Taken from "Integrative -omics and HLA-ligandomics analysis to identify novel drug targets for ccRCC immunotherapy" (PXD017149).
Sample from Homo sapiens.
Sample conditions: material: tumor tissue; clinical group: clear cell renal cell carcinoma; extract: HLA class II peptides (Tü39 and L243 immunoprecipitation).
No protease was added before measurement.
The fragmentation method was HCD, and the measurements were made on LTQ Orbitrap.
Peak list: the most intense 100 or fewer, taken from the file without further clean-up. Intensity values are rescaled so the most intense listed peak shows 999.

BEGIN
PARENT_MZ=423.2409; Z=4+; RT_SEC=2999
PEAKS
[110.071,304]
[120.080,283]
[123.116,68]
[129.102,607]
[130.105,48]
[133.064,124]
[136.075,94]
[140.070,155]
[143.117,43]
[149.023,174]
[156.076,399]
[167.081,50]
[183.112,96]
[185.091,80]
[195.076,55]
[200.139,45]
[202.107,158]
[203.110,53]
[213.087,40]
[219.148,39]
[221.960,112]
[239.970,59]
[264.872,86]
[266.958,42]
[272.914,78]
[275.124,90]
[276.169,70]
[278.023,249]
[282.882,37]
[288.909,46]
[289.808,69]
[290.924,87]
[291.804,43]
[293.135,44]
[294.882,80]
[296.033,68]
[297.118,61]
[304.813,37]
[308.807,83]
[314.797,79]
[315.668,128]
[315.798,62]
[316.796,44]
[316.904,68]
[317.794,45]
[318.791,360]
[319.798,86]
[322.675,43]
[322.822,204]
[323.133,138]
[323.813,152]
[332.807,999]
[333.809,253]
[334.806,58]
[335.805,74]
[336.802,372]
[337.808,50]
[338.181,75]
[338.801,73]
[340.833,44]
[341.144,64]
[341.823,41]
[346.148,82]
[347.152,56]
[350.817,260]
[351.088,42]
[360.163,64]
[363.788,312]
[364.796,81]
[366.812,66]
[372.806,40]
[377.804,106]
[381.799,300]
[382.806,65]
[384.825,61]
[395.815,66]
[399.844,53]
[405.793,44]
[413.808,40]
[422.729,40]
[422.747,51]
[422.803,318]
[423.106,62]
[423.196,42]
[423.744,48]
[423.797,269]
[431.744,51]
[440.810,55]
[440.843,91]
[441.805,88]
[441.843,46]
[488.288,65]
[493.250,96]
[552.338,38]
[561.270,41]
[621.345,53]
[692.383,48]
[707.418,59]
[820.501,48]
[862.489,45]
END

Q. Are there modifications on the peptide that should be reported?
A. Reportable modification: yes; cyclisation to pyroglutamate on the N-terminus.

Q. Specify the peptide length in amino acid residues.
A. 15 residues.

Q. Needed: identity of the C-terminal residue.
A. Histidine (H)

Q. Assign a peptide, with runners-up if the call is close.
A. [Gln->pyro-Glu]-QTQVFKLGLAKSIHH
Certainty: 0.99

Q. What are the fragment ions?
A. 110.071 immonium H | 120.080 immonium F | 136.075 y_3+++ | 156.076 y_1 | 185.091 a_2 | 195.076 b_2-H2O | 213.087 b_2 | 275.124 y_2-H2O | 293.135 y_2 | 323.133 b_3-H2O | 338.181 y_6-NH3++ | 341.144 b_3 | 431.744 y_8++ | 488.288 y_9++ | 493.250 y_4 | 552.338 y_10++ | 621.345 y_5 | 692.383 y_6 | 862.489 y_8

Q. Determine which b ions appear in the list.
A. b2 and b3.